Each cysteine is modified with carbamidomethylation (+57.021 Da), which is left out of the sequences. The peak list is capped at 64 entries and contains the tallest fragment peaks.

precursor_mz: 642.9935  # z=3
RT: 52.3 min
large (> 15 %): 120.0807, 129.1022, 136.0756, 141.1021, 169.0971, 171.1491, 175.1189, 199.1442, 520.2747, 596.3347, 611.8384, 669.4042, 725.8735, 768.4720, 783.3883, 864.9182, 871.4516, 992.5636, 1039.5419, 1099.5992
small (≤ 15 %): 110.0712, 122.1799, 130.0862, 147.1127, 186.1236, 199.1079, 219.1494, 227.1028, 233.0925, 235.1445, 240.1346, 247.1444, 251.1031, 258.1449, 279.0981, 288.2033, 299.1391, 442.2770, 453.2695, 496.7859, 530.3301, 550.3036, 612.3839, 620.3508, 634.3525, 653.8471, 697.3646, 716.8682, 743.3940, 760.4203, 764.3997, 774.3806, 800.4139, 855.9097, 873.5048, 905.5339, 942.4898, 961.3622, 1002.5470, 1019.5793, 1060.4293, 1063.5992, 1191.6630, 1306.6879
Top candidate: VVYDGSN[Deamidated]GAASHVGPQVLR [99%]
Theoretical neutral mass: 1925.9595 Da
Bond coverage: 14 of 18
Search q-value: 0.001
What each peak is: 136.0756 (Y immonium), 171.1491 (a(2)), 669.4042 (y(6)), 199.1442 (b(2)), 768.4720 (y(7)), 864.9182 (y(17)^2), 175.1189 (y(1)), 725.8735 (y(15)^2), 596.3347 (y(12)^2), 783.3883 (y(16)^2), 992.5636 (y(9)), 653.8471 (y(13)^2), 110.0712 (H immonium), 905.5339 (y(8)), 1063.5992 (y(10)), 279.0981 (int. YD), 612.3839 (y(5)), 251.1031 (int. YD-28), 1306.6879 (y(13)), 697.3646 (y(14)^2), 1191.6630 (y(12)), 855.9097 (y(17)-18^2), 453.2695 (y(8)^2), 774.3806 (y(16)-18^2), 716.8682 (y(15)-18^2), 288.2033 (y(2)), 496.7859 (y(9)^2)

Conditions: Proteins were proteolysed with trypsin. These are HCD spectra acquired on Orbitrap Exploris 480.